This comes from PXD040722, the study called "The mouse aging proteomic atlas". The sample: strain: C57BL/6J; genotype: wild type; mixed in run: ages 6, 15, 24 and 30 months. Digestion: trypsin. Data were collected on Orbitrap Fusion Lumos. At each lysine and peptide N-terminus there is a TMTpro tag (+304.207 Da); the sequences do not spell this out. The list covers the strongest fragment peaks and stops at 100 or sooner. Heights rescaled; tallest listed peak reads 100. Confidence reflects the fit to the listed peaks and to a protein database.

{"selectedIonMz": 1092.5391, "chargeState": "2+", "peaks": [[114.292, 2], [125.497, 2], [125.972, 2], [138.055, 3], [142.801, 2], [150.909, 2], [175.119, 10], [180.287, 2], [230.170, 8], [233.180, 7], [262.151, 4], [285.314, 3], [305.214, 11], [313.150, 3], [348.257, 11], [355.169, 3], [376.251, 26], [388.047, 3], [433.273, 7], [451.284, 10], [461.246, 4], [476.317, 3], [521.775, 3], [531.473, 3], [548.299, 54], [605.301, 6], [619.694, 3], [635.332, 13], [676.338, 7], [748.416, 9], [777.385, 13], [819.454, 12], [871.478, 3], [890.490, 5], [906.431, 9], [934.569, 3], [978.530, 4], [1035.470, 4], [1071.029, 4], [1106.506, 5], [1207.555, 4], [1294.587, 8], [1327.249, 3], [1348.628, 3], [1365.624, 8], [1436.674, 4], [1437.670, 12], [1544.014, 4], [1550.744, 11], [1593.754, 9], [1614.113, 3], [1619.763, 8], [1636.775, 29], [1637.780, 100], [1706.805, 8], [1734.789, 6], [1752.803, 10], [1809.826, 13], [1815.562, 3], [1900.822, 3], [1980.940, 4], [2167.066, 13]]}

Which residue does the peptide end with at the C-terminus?
Arginine, R.

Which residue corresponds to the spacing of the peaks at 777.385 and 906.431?
The gap is 129.046, which matches glutamate (E), residue mass 129.043.

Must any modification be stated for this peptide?
Yes - deamidation on N3.

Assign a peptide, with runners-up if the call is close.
{"AGN[Deamidated]SLAASTAEETAGSAQSR": "near certain, 99%"}

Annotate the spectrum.
175.119 y1, 262.151 y2, 305.214 tag ion, 348.257 a1, 376.251 b1, 433.273 b2, 461.246 y4, 548.299 b3, 605.301 y6, 635.332 b4, 676.338 y7, 748.416 b5, 777.385 y8, 819.454 b6, 890.490 b7, 906.431 y9, 1035.470 y10, 1106.506 y11, 1207.555 y12, 1294.587 y13, 1365.624 y14, 1619.763 b15-NH3, 1706.805 b16-NH3, 1734.789 y18-NH3